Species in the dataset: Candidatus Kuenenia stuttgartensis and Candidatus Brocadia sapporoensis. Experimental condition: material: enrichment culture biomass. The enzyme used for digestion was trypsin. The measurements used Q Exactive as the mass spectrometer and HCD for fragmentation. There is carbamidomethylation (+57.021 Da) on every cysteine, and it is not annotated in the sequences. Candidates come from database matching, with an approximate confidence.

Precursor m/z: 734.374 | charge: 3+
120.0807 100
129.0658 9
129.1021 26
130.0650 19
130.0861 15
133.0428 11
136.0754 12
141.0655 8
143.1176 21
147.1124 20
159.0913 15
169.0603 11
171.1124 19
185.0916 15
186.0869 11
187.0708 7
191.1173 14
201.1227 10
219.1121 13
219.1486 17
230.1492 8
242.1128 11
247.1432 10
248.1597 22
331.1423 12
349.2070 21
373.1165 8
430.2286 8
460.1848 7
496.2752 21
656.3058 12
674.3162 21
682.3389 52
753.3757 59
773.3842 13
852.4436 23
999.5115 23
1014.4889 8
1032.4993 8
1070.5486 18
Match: VACETLVTTGVAFVAGEFTTK [99%]
Modified residues: only the fixed ones | Explained intensity: 85% | Cleavages seen: 15 of 20 | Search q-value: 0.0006 | Observed mass: 2200.100 Da | Order taken from the database: V1-A2, T5-L6, T8-G10, G16-E17
Ion assignments:
- 120.0807: F immonium
- 129.0658: internal-AG
- 129.1021: y1-H2O
- 130.0861: y1-NH3
- 133.0428: C(cam) immonium
- 143.1176: a2
- 147.1124: y1
- 169.0603: internal-GE-H2O
- 171.1124: b2
- 187.0708: internal-GE
- 191.1173: internal-AF-CO
- 201.1227: internal-VT
- 219.1121: internal-AF
- 219.1486: internal-FV-CO
- 230.1492: y2-H2O
- 247.1432: internal-FV
- 248.1597: y2
- 331.1423: b3
- 349.2070: y3
- 460.1848: b4
- 496.2752: y4
- 656.3058: b6-H2O
- 674.3162: b6
- 682.3389: y6
- 753.3757: y7
- 773.3842: b7
- 852.4436: y8
- 999.5115: y9
- 1014.4889: b10-H2O
- 1032.4993: b10
- 1070.5486: y10